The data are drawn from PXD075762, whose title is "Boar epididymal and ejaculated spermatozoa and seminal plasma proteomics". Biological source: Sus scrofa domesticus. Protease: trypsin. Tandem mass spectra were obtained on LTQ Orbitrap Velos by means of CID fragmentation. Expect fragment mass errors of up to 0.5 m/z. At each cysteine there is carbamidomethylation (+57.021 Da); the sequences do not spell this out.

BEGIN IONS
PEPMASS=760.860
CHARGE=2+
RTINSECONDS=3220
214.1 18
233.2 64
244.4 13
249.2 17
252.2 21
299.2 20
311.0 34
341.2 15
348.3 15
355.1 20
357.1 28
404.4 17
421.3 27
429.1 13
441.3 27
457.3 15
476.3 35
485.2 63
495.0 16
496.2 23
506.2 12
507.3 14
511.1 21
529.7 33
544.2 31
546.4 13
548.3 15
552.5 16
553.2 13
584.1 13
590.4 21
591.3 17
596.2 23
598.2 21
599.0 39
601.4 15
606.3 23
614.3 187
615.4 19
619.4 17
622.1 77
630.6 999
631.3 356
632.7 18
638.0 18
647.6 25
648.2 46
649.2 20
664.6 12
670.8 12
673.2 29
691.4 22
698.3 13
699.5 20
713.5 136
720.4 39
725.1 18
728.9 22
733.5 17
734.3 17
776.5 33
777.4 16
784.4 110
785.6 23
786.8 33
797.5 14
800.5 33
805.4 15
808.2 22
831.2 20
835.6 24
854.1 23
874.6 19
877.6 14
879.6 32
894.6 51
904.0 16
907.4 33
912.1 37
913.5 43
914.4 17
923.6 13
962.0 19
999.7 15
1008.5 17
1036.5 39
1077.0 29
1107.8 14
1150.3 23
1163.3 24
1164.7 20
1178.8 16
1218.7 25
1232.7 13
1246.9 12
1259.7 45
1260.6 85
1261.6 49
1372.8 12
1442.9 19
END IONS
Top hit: FLPSYQ(deam)AVEYM(ox)R
Match confidence: firm, 98%
Modifications: deamidation on Q6 and oxidation on M11
Chemical formula: C70H101N15O21S
Matched intensity: 48%
Bonds covered: 6 of 11
Residues whose order the peaks leave open: F1-L2, P3-Y5, Y10-R12
Interpreted peaks: 233.2 [a2], 485.2 [y3], 590.4 [b5-H2O], 596.2 [y4-H2O], 614.3 [y4], 615.4 [y4 iso1], 630.6 [y10^2], 713.5 [y5], 720.4 [b6-NH3], 784.4 [y6], 808.2 [b7], 907.4 [b8], 913.5 [y7], 914.4 [y7 iso1], 1036.5 [b9], 1260.6 [y10], 1261.6 [y10 iso1]